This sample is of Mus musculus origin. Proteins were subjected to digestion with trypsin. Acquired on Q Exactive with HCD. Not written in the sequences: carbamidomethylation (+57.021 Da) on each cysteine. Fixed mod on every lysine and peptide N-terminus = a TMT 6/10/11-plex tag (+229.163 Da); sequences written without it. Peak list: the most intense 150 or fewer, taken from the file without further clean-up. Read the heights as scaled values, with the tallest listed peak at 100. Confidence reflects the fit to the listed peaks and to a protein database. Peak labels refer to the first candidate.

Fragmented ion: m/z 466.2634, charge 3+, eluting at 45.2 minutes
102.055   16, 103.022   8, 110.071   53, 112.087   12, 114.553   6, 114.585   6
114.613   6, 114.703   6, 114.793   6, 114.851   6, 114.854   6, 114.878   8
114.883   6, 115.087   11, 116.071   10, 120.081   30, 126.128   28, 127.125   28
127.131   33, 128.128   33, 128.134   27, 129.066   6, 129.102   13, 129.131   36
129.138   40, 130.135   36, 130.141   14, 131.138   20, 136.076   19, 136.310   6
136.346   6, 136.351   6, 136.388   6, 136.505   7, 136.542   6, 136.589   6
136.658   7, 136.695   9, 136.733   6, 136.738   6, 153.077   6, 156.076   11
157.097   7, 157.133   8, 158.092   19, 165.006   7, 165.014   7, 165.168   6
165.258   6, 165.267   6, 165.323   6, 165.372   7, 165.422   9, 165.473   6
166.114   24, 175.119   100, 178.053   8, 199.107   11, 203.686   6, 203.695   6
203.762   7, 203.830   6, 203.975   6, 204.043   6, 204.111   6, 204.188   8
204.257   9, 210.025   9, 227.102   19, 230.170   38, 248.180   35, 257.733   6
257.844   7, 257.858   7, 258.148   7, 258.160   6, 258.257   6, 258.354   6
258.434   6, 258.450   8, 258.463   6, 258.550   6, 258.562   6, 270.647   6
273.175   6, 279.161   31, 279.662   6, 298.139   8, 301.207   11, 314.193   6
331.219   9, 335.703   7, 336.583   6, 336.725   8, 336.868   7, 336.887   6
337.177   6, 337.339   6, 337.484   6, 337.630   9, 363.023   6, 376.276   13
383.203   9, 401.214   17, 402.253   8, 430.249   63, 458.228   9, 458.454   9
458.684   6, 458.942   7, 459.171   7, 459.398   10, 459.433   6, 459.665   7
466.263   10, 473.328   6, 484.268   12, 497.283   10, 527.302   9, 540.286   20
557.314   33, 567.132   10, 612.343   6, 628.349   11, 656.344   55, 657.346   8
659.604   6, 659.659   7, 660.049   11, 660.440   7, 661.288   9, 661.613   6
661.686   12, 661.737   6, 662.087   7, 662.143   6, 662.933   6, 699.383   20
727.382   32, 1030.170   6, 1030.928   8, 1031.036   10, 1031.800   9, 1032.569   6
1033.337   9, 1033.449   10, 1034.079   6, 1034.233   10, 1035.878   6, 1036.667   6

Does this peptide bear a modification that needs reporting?
None.

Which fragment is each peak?
mz,ion
175.119,y1
331.219,y2
166.114,y2²⁺
557.314,y4
279.161,y4²⁺
335.703,y5²⁺
484.268,y8²⁺
301.207,b1
430.249,b2
527.302,b3
656.344,b4
727.382,b5
158.092,y1-NH3
314.193,y2-NH3
540.286,y4-NH3
270.647,y4-NH3²⁺
402.253,a2
628.349,a4
699.383,a5
466.263,prec³⁺
298.139,int(PEA)
383.203,int(PER)
102.055,imm(E)
112.087,imm(R-NH3)
230.170,cleaved tag
126.128,reporter ion
127.125,reporter ion
127.131,reporter ion
128.128,reporter ion
128.134,reporter ion
129.131,reporter ion
129.138,reporter ion
130.135,reporter ion
130.141,reporter ion
131.138,reporter ion
279.662,y4²⁺+i
657.346,b4+i

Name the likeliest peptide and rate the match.
AEPEAIPERR
Match probability: 99%